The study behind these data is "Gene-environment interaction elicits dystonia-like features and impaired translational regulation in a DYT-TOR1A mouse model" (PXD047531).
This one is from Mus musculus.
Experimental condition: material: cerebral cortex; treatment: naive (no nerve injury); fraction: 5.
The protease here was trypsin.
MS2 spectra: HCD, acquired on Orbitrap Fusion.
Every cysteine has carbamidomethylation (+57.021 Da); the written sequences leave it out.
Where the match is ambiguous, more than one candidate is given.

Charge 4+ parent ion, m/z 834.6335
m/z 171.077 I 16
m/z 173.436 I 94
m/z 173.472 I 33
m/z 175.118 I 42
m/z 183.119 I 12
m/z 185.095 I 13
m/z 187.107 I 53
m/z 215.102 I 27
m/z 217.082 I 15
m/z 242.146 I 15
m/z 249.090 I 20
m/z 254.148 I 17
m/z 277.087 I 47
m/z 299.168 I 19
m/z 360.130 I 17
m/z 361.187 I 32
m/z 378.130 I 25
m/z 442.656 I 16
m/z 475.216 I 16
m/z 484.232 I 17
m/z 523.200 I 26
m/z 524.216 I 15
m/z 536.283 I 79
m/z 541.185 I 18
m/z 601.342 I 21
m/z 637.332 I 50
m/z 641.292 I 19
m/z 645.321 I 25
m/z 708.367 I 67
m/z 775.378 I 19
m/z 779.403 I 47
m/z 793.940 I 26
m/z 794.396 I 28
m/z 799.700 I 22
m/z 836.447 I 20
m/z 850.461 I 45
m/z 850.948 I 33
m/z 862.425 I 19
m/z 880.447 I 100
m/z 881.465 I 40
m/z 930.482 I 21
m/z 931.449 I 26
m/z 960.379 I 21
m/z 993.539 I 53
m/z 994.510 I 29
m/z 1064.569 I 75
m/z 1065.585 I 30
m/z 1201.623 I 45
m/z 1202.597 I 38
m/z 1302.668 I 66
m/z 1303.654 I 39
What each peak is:
y1 175.118
SV internal 187.107
TD internal 217.082
a2 249.090
b2 277.087
INA internal 299.168
b3 378.130
y4 536.283
y5 637.332
y6 708.367
y7 779.403
y16²⁺ 850.461
y8-H2O 862.425
y8 880.447
y9 993.539
y10 1064.569
y11 1201.623
y12 1302.668
Likeliest peptide: M(+15.99)ETYCNSGSTDTSSVINAVTHALTAATPYTR [90%]
Modifications: oxidation on M1
Theoretical neutral mass: 3334.5082 Da
Mass error: -1.0 ppm
Matched intensity: 51%
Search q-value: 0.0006
Source protein: D-beta-hydroxybutyrate dehydrogenase, mitochondrial (Bdh1, Q80XN0)
Observed mass: 3334.505 Da